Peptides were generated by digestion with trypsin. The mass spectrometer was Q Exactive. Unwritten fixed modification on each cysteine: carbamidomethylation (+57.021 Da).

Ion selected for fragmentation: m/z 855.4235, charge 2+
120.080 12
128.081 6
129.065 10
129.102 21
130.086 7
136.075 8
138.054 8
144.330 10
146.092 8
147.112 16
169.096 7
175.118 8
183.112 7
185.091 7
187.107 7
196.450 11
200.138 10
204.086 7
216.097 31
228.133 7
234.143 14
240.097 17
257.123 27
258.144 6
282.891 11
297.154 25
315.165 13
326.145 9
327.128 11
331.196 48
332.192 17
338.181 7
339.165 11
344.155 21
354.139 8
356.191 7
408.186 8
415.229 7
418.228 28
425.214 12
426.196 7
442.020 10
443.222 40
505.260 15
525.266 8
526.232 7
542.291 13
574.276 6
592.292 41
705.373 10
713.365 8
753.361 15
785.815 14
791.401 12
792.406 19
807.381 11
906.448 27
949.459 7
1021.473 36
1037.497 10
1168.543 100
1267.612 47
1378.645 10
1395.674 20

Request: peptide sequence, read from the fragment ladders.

The precursor sits at m/z 855.4235 with charge 2+, so the neutral mass is 1708.832 Da.

y ions, from the C-terminus, starting at water plus a proton (19.018):
y1 147.112: +128.094 = K
y2 234.143: +87.031 = S
y3 331.196: +97.053 = P
y4 418.228: +87.032 = S
y5 505.260: +87.032 = S
y6 592.292: +87.032 = S
y7 705.373: +113.081 = L/I
y8 792.406: +87.033 = S
y9 906.448: +114.042 = N
y10 1021.473: +115.025 = D
y11 1168.543: +147.070 = F
y12 1267.612: +99.069 = V
y13 1395.674: +128.062 = Q
Interval from the last y ion to the full peptide (MH+): 314.17 = possibly K + W

Starting from a proton (1.007), the b series reads from the N-terminus:
b2 187.107: +186.100 = possibly S + V
b3 315.165: +128.058 = Q
b4 443.222: +128.057 = Q
b5 542.291: +99.069 = V

The steps fix {186.100}QQVFDNSLSSSPSK, where a mass stands for residues that they leave open. L = Leu or Ile.

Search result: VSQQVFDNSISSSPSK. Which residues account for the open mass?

The gap of 186.100 is VS, calculated 186.100.
The whole peptide comes to 1708.827 Da, against 1708.832 measured.

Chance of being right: 0.99
Peak identities:
120.08: immonium F
129.10: y(1)-H2O
130.09: y(1)-NH3
147.11: y(1)
169.10: b(2)-H2O
185.09: int SP
187.11: b(2)
200.14: int QV-CO
216.10: int SQ
228.13: int QV
234.14: y(2)
257.12: int QQ
297.15: b(3)-H2O
315.17: b(3)
326.15: int SQQ-H2O
331.20: y(3)
344.16: int SQQ
356.19: int QQV
415.23: a(4)
418.23: y(4)
425.21: b(4)-H2O
426.20: b(4)-NH3
443.22: b(4)
505.26: y(5)
525.27: b(5)-NH3
542.29: b(5)
574.28: y(6)-H2O
592.29: y(6)
705.37: y(7)
753.36: y(14)-H2O++
792.41: y(8)
906.45: y(9)
1021.47: y(10)
1168.54: y(11)
1267.61: y(12)
1378.65: y(13)-NH3
1395.67: y(13)